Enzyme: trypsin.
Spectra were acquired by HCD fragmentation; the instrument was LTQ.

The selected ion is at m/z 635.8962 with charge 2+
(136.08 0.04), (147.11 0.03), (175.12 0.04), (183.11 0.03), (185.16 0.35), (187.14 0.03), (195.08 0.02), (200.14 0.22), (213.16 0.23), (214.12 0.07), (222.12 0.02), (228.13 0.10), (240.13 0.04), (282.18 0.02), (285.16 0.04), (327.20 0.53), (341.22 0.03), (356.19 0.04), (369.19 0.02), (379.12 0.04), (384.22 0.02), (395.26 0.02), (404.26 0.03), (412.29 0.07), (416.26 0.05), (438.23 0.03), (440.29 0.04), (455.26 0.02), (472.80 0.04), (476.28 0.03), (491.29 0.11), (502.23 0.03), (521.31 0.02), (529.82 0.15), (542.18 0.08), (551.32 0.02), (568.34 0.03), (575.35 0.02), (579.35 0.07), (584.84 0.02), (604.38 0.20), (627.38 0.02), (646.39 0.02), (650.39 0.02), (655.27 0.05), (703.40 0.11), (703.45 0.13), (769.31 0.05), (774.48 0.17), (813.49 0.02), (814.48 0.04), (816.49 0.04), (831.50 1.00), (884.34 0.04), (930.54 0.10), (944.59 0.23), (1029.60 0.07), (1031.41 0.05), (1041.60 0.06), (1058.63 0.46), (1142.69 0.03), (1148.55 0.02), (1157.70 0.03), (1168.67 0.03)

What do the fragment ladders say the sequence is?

The precursor at m/z 635.8962 with charge 2+ has a neutral mass of 1269.778 Da.

The y ions, taken from the C-terminus, build up from water plus a proton (19.018):
y1 147.11: +128.09 = K
y3 404.26: +257.15 = maybe E + K, or R + T; order not shown
y4 491.29: +87.03 = S
y5 604.38: +113.09 = L/I
y6 703.45: +99.07 = V
y7 774.48: +71.03 = A
y8 831.50: +57.02 = G
y9 944.59: +113.09 = L/I
y10 1058.63: +114.04 = N
y11 1157.70: +99.07 = V
Last y ion to MH+: 113.09 = L/I

Series: b; read from: N-terminus; start: a proton (1.007):
b2 213.16: +212.15 = maybe L/I + V; order not shown
b3 327.20: +114.04 = N
b4 440.29: +113.09 = L/I
b(n) 568.34: +128.05 = maybe Q, or A + G; order not shown

These steps get as far as LVNLGAVLS[257.15]K, leaving the gaps open. L is written for L/I.

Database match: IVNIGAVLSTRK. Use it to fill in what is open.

TR weighs 257.149, for the gap of 257.15.
Calculated mass 1269.777 Da; observed 1269.778 Da.

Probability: 0.99
Annotated peaks: 147.11 = y1, 185.16 = a2, 200.14 = int NI-CO, 213.16 = b2, 214.12 = int VN, 228.13 = int NI, 285.16 = int NIG, 327.20 = b3, 341.22 = int IGAV, 356.19 = int NIGA, 384.22 = int VNIG, 404.26 = y3, 412.29 = a4, 416.26 = y8^2, 440.29 = b4, 472.80 = y9^2, 491.29 = y4, 521.31 = y10-NH3^2, 529.82 = y10^2, 551.32 = b6-NH3, 568.34 = b6, 579.35 = y11^2, 604.38 = y5, 627.38 = prec-NH3^2, 650.39 = b7-NH3, 703.45 = y6, 774.48 = y7, 813.49 = y8-H2O, 814.48 = y8-NH3, 831.50 = y8, 944.59 = y9, 1041.60 = y10-NH3, 1058.63 = y10, 1157.70 = y11